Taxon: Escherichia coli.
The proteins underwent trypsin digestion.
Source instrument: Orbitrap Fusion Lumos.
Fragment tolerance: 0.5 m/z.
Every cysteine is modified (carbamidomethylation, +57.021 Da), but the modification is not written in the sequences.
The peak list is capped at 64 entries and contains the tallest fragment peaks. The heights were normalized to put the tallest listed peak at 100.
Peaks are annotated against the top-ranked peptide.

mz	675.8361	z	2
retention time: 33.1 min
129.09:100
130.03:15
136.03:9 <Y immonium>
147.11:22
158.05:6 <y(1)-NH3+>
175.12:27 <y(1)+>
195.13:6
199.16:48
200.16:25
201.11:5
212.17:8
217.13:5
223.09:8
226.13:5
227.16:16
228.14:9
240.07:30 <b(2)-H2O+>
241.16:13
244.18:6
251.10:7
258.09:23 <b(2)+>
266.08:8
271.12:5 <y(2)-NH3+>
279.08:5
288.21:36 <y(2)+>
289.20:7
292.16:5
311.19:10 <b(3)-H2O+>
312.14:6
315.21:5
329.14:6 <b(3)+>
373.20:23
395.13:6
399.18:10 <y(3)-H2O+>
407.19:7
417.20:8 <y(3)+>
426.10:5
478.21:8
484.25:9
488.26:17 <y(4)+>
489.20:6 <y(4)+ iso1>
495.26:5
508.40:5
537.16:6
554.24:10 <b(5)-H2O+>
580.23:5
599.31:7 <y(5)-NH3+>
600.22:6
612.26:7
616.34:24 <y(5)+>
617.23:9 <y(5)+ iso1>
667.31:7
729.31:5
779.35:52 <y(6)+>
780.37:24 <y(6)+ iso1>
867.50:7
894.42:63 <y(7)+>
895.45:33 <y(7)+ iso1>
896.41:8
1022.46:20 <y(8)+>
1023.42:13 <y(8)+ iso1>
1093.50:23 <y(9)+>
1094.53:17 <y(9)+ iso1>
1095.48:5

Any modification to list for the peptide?
No, none to report.

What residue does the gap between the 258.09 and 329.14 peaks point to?
Taking the difference yields 71.05, in agreement with alanine (A), residue mass 71.04.

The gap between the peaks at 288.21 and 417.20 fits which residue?
With a residue mass of 129.04, glutamate (E) matches the gap of 128.99.

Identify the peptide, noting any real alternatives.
{"EQAKDYQAELR": "99%"}

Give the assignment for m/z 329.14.
m/z 329.14 is due to b(3)+, that is, the first 3 residues (EQA), charge 1+.